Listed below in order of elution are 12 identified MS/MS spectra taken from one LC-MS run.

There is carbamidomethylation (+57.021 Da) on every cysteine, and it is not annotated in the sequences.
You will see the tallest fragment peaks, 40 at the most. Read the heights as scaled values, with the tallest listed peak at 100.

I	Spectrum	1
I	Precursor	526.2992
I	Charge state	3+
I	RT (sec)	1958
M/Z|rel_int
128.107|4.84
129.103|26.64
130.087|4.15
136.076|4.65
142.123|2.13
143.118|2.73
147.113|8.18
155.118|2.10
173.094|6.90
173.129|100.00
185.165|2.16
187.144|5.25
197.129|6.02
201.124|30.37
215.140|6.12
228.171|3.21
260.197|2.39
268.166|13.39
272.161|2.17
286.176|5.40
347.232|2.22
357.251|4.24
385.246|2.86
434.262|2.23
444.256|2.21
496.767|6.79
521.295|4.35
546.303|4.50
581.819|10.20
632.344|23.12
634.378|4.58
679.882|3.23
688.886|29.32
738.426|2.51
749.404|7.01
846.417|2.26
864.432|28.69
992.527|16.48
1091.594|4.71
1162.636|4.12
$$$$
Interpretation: TVITAVKN(+0.98)DLSSSLK
Assignment confidence: secure, 99%
Backbone bonds with an ion: 14 of 14
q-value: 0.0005
Species: Photorhabdus laumondii
What each peak is: [(173.129, "a2"), (201.124, "b2"), (688.886, "y13(2+)"), (864.432, "y8"), (129.103, "y1-H2O"), (632.344, "y12(2+)"), (992.527, "y9"), (268.166, "ITA-H2O internal"), (581.819, "y11(2+)"), (147.113, "y1"), (749.404, "y7"), (173.094, "TA internal"), (496.767, "y9(2+)"), (215.140, "IT internal"), (197.129, "IT-H2O internal"), (286.176, "ITA internal"), (187.144, "IT-CO internal"), (1091.594, "y10"), (634.378, "y6"), (546.303, "y10(2+)"), (521.295, "y5"), (130.087, "y1-NH3"), (1162.636, "y11"), (679.882, "y13-H2O(2+)"), (228.171, "VK internal"), (385.246, "VITA internal"), (738.426, "y14(2+)"), (260.197, "y2"), (846.417, "y8-H2O"), (434.262, "y4"), (347.232, "y3"), (272.161, "TAV internal")]

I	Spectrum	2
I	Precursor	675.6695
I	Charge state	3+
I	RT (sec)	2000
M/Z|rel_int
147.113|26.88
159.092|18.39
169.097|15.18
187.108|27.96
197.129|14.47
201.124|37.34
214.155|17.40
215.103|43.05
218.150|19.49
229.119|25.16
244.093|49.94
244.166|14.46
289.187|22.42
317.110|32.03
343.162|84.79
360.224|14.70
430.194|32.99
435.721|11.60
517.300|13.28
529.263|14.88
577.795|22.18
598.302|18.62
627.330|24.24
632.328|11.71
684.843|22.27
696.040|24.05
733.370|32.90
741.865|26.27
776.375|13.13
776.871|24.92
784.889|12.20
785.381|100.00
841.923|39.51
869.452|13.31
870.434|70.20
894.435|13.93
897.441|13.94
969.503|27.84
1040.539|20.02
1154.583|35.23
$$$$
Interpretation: VDQLSNDVNAVHTDVQ(+0.98)AAK
Assignment confidence: secure, 98%
Backbone bonds with an ion: 16 of 18
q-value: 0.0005
Species: Photorhabdus laumondii
What each peak is: [(785.381, "y15(2+)"), (343.162, "b3"), (870.434, "y8"), (244.093, "DQ internal"), (215.103, "b2"), (841.923, "y16(2+)"), (201.124, "y2-NH3"), (1154.583, "y11"), (430.194, "LSND internal"), (733.370, "y7"), (317.110, "SND internal"), (187.108, "a2"), (969.503, "y9"), (147.113, "y1"), (741.865, "y14(2+)"), (229.119, "VQ(+0.98) internal"), (776.871, "y15-NH3(2+)"), (627.330, "y12(2+)"), (289.187, "y3"), (684.843, "y13(2+)"), (577.795, "y11(2+)"), (1040.539, "y10"), (218.150, "y2"), (897.441, "y17-NH3(2+)"), (517.300, "y5"), (776.375, "y15-H2O(2+)"), (632.328, "y6"), (435.721, "y8(2+)")]

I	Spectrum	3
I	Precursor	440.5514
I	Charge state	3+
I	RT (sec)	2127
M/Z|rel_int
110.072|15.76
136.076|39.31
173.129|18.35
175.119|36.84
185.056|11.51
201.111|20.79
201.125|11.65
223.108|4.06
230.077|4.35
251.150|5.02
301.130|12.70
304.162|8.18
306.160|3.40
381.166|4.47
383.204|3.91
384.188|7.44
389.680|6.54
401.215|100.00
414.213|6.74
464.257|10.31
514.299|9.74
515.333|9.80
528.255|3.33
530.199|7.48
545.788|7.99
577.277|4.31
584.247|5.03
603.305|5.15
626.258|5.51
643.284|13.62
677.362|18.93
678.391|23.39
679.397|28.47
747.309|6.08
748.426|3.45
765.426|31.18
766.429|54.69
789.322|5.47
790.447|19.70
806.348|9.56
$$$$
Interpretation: NN(+0.98)YHLYIPER
Assignment confidence: probable, 90%
Alternatives: N(+0.98)NYHLYIPER (outside chance, 10%)
Same sequence; the site is what is uncertain.
Backbone bonds with an ion: 9 of 9
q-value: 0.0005
Species: Photorhabdus laumondii
What each peak is (first sequence): [(401.215, "y3"), (136.076, "immonium Y"), (175.119, "y1"), (201.111, "y3(2+)"), (790.447, "y6"), (677.362, "y5"), (110.072, "immonium H"), (643.284, "b5"), (301.130, "YH internal"), (464.257, "y7(2+)"), (514.299, "y4"), (806.348, "b6"), (304.162, "y2"), (545.788, "y8(2+)"), (530.199, "b4"), (384.188, "y3-NH3"), (414.213, "YHL internal"), (626.258, "b5-NH3"), (789.322, "b6-NH3"), (603.305, "y9(2+)"), (251.150, "HL internal"), (230.077, "b2"), (577.277, "YHLY internal"), (383.204, "y3-H2O")]

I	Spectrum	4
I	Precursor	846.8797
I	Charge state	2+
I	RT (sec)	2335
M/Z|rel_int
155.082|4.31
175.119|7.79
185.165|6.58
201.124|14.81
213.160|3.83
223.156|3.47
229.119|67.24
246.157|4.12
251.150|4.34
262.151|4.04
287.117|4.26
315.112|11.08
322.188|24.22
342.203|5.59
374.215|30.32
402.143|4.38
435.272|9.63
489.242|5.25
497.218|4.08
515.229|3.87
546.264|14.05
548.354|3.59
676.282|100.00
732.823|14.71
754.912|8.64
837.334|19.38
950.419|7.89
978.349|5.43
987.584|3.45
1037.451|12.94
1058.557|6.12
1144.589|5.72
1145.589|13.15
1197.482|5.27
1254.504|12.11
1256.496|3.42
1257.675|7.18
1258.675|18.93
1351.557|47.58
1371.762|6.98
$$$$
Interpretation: VEIPGCSLCMGN(+0.98)QAR
Assignment confidence: secure, 98%
Backbone bonds with an ion: 12 of 14
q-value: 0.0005
Species: Photorhabdus laumondii
What each peak is: [(676.282, "y12(2+)"), (229.119, "b2"), (1351.557, "y12"), (374.215, "y3"), (837.334, "y7"), (201.124, "a2"), (732.823, "y13(2+)"), (546.264, "y5"), (1037.451, "y9"), (1254.504, "y11"), (315.112, "PGC internal"), (950.419, "y8"), (175.119, "y1"), (342.203, "b3"), (1197.482, "y10"), (489.242, "y4"), (402.143, "PGCS internal"), (155.082, "PG internal"), (246.157, "y2"), (515.229, "PGCSL internal")]

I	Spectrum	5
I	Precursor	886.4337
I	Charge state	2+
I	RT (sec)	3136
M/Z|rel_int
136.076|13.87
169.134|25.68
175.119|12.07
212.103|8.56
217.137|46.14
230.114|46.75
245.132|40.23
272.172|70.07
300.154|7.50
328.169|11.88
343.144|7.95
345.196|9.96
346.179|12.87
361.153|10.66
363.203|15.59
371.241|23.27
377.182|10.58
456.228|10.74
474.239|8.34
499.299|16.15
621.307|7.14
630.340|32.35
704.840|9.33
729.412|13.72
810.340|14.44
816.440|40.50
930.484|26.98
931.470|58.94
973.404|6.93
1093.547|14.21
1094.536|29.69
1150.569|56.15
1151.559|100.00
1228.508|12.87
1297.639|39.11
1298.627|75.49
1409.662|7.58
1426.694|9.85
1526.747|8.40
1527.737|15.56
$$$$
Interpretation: LMTQFGYN(+0.98)SVMQVPR
Assignment confidence: secure, 98%
Backbone bonds with an ion: 13 of 14
Species: Photorhabdus laumondii
What each peak is: [(1151.559, "y10"), (1298.627, "y11"), (272.172, "y2"), (931.470, "y8"), (230.114, "TQ internal"), (217.137, "a2"), (816.440, "y7"), (245.132, "b2"), (630.340, "y5"), (1094.536, "y9"), (371.241, "y3"), (499.299, "y4"), (1527.737, "y13"), (136.076, "immonium Y"), (729.412, "y6"), (346.179, "b3"), (175.119, "y1"), (328.169, "b3-H2O"), (456.228, "b4-H2O"), (361.153, "MTQ internal"), (377.182, "TQF internal"), (704.840, "y12-H2O(2+)"), (212.103, "TQ-H2O internal"), (474.239, "b4"), (343.144, "MTQ-H2O internal"), (1409.662, "y12-NH3"), (621.307, "b5")]

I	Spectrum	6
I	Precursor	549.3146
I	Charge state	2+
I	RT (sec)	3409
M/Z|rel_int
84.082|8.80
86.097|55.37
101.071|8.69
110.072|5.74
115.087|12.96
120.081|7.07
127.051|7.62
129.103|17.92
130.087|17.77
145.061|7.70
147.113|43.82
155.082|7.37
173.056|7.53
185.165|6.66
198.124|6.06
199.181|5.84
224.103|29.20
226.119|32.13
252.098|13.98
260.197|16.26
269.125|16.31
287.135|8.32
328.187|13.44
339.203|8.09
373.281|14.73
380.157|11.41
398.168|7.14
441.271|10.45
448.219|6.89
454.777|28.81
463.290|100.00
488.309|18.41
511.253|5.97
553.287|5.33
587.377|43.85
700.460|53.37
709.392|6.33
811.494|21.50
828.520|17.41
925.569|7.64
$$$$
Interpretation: N(+0.98)GPQLVDLIK
Assignment confidence: secure, 99%
Backbone bonds with an ion: 8 of 9
Species: Photorhabdus laumondii
What each peak is: [(463.290, "y8(2+)"), (86.097, "immonium L/I"), (700.460, "y6"), (587.377, "y5"), (147.113, "y1"), (226.119, "PQ internal"), (454.777, "y8-NH3(2+)"), (811.494, "y7-NH3"), (488.309, "y4"), (129.103, "y1-H2O"), (130.087, "y1-NH3"), (828.520, "y7"), (260.197, "y2"), (373.281, "y3"), (252.098, "b3-H2O"), (328.187, "LVD internal"), (380.157, "b4-H2O"), (441.271, "LVDL internal"), (84.082, "immonium K-NH3"), (101.071, "immonium Q"), (339.203, "PQL internal"), (145.061, "a2"), (925.569, "y8"), (173.056, "b2"), (155.082, "GP internal"), (398.168, "b4"), (198.124, "PQ-CO internal"), (511.253, "b5")]

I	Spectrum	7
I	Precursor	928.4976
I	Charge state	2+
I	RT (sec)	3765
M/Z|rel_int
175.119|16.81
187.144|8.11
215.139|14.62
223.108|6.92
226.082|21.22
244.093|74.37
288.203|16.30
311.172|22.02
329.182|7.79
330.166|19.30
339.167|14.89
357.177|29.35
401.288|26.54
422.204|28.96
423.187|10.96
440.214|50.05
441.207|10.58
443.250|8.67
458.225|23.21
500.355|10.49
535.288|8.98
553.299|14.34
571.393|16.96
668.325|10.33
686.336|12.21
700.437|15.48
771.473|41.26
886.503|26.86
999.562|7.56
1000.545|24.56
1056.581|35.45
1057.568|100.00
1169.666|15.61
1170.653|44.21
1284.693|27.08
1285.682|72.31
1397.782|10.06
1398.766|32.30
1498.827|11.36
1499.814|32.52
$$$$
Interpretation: ENITLDLGNN(+0.98)AEAVILR
Assignment confidence: probable, 90%
Backbone bonds with an ion: 15 of 16
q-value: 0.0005
Species: Photorhabdus laumondii
What each peak is: [(1057.568, "y10"), (244.093, "b2"), (1285.682, "y12"), (440.214, "b4-H2O"), (1170.653, "y11"), (771.473, "y7"), (1499.814, "y14"), (1398.766, "y13"), (357.177, "b3"), (886.503, "y8"), (401.288, "y3"), (1000.545, "y9"), (458.225, "b4"), (226.082, "b2-H2O"), (330.166, "TLD internal"), (571.393, "y5"), (175.119, "y1"), (288.203, "y2"), (700.437, "y6"), (339.167, "b3-H2O"), (215.139, "IT internal"), (553.299, "b5-H2O"), (686.336, "b6"), (500.355, "y4"), (668.325, "b6-H2O"), (443.250, "ITLD internal"), (187.144, "IT-CO internal"), (329.182, "a3")]

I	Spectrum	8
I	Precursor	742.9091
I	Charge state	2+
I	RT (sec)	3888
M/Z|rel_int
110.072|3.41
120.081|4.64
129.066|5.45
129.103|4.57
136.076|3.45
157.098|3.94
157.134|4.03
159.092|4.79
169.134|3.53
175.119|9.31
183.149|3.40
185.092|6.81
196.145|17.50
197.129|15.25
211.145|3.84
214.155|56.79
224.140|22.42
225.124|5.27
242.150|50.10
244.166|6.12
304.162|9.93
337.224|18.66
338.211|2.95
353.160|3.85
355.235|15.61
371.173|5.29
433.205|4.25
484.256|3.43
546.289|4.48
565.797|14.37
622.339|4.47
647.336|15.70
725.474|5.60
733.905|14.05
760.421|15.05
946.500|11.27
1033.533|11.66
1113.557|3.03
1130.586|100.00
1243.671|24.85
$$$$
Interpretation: QILPSWLTIEER
Assignment confidence: secure, 99%
Backbone bonds with an ion: 10 of 11
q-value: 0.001
Species: Photorhabdus laumondii
What each peak is: [(1130.586, "y9"), (214.155, "a2"), (242.150, "b2"), (1243.671, "y10"), (224.140, "b2-H2O"), (337.224, "b3-H2O"), (647.336, "y5"), (355.235, "b3"), (760.421, "y6"), (565.797, "y9(2+)"), (733.905, "parent-H2O(2+)"), (1033.533, "y8"), (946.500, "y7"), (304.162, "y2"), (175.119, "y1"), (185.092, "PS internal"), (371.173, "PSW internal"), (225.124, "b2-NH3"), (159.092, "immonium W"), (546.289, "y4"), (622.339, "y10(2+)"), (433.205, "y3"), (157.098, "PS-CO internal"), (353.160, "PSW-H2O internal"), (211.145, "LP internal"), (484.256, "LPSW internal"), (183.149, "LP-CO internal"), (1113.557, "y9-NH3"), (338.211, "b3-NH3")]

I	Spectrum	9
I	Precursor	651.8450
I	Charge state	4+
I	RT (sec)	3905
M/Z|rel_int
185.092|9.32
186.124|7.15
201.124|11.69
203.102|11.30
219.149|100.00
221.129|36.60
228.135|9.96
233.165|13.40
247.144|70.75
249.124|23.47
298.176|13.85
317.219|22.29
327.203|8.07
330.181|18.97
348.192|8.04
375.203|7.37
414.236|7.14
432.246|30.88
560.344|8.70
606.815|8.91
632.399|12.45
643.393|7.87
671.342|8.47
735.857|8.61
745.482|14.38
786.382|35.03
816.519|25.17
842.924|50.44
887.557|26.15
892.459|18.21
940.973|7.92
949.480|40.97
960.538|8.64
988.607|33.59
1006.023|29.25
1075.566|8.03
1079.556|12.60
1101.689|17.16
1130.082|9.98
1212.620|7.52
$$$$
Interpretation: VFVTFLNVLTEEHDSDVVKN(+0.98)GIK
Assignment confidence: secure, 98%
Backbone bonds with an ion: 16 of 22
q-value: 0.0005
Species: Photorhabdus laumondii
What each peak is: [(219.149, "a2"), (247.144, "b2"), (842.924, "y15(2+)"), (949.480, "y17(2+)"), (221.129, "TF-CO internal"), (786.382, "y14(2+)"), (432.246, "y4"), (1006.023, "y18(2+)"), (249.124, "TF internal"), (317.219, "y3"), (330.181, "FVT-H2O internal"), (892.459, "y16(2+)"), (1079.556, "y19(2+)"), (201.124, "VT internal"), (1130.082, "y20(2+)"), (228.135, "LN internal"), (606.815, "y11(2+)"), (560.344, "y5"), (960.538, "y9"), (735.857, "y13(2+)"), (671.342, "y12(2+)"), (327.203, "LNV internal"), (348.192, "FVT internal"), (1075.566, "y10"), (940.973, "y17-NH3(2+)"), (1212.620, "y11"), (375.203, "FLN internal"), (414.236, "y4-H2O")]

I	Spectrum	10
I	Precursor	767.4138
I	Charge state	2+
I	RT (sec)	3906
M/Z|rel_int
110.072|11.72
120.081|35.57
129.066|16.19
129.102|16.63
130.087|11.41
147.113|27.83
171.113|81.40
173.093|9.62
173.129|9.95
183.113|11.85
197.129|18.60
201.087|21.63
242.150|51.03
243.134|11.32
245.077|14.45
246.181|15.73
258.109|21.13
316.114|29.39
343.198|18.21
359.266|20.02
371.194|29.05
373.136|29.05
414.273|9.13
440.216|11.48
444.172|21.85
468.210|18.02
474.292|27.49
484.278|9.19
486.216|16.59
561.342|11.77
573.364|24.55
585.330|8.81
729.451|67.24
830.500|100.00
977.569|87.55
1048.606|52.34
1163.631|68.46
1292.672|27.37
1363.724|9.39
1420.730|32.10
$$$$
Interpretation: IGAEDAFTGVVDLVK
Assignment confidence: secure, 99%
Backbone bonds with an ion: 13 of 14
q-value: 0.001
Species: Photorhabdus laumondii
What each peak is: [(830.500, "y8"), (977.569, "y9"), (171.113, "b2"), (1163.631, "y11"), (729.451, "y7"), (1048.606, "y10"), (242.150, "b3"), (120.081, "immonium F"), (1420.730, "y14"), (316.114, "AED internal"), (371.194, "b4"), (373.136, "GAED internal"), (147.113, "y1"), (474.292, "y4"), (1292.672, "y12"), (573.364, "y5"), (201.087, "AE internal"), (258.109, "GAE internal"), (359.266, "y3"), (343.198, "a4"), (468.210, "b5-H2O"), (129.102, "y1-H2O"), (486.216, "b5"), (129.066, "GA internal"), (246.181, "y2"), (245.077, "ED internal"), (130.087, "y1-NH3"), (173.093, "AE-CO internal"), (1363.724, "y13")]

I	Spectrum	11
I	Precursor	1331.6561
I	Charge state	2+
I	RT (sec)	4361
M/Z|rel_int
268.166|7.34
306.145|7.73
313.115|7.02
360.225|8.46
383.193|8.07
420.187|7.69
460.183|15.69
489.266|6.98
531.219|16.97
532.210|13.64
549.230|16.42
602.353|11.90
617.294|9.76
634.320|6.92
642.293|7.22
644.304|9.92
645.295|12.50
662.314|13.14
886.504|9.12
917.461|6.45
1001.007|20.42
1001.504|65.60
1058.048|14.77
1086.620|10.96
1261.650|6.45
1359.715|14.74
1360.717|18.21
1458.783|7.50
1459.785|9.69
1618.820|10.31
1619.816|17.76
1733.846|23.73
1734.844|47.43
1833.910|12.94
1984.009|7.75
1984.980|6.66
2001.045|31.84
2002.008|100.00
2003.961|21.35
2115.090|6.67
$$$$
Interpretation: ENSFALPAVN(+0.98)CVGTDSINAVLEAAAK
Assignment confidence: probable, 85%
Backbone bonds with an ion: 11 of 25
Species: Photorhabdus laumondii
What each peak is: [(1734.844, "y17 iso1"), (1733.846, "y17"), (1001.007, "y20(2+)"), (1360.717, "y14 iso1"), (1619.816, "y16 iso1"), (531.219, "b5-H2O"), (549.230, "b5"), (460.183, "b4-H2O"), (1359.715, "y14"), (532.210, "b5-NH3"), (662.314, "b6"), (645.295, "b6-NH3"), (602.353, "y6"), (1086.620, "y11"), (1618.820, "y16"), (644.304, "b6-H2O"), (1459.785, "y15 iso1"), (886.504, "y9"), (360.225, "y4"), (383.193, "PAVN(+0.98) internal"), (306.145, "SFA internal"), (420.187, "NSFA internal"), (1458.783, "y15"), (268.166, "PAV internal"), (642.293, "PAVN(+0.98)CV internal"), (313.115, "b3-H2O"), (489.266, "y5"), (634.320, "a6")]

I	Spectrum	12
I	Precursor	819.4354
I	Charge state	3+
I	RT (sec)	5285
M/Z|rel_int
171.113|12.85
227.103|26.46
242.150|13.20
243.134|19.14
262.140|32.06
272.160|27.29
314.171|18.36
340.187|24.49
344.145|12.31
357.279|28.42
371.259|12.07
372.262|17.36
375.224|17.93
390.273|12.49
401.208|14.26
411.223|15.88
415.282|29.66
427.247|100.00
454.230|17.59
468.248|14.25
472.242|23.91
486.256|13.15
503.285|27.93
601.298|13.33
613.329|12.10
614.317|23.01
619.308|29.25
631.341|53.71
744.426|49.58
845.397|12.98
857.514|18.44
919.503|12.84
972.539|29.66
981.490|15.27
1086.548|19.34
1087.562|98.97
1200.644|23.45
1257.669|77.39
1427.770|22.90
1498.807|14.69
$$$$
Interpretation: SALEAFPELAGLGIDDLIQQLDK
Assignment confidence: secure, 99%
Backbone bonds with an ion: 18 of 22
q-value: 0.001
Species: Photorhabdus laumondii
What each peak is: [(1087.562, "y9"), (1257.669, "y11"), (631.341, "y5"), (744.426, "y6"), (262.140, "y2"), (972.539, "y8"), (619.308, "b6"), (503.285, "y4"), (272.160, "b3"), (227.103, "PE internal"), (340.187, "PEL internal"), (472.242, "b5"), (1200.644, "y10"), (614.317, "y5-NH3"), (1427.770, "y13"), (1086.548, "b11"), (243.134, "LE internal"), (857.514, "y7"), (314.171, "ALE internal"), (375.224, "y3"), (454.230, "b5-H2O"), (411.223, "PELA internal"), (1498.807, "y14"), (401.208, "b4"), (468.248, "PELAG internal"), (601.298, "b6-H2O"), (242.150, "IQ internal"), (486.256, "y4-NH3"), (845.397, "b8"), (171.113, "GL internal"), (919.503, "y17(2+)"), (344.145, "IDD internal"), (613.329, "y5-H2O")]

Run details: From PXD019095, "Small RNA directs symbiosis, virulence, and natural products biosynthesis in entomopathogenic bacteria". The sample is from Photorhabdus laumondii. Cell pellets lysed in deoxycholate buffer, reduced with TCEP, alkylated with chloroacetamide, trypsin digested, desalted on C18 spin columns; nanoLC C18 30 min gradient on Q Exactive Plus, label-free quantification. Protease for the digest: trypsin.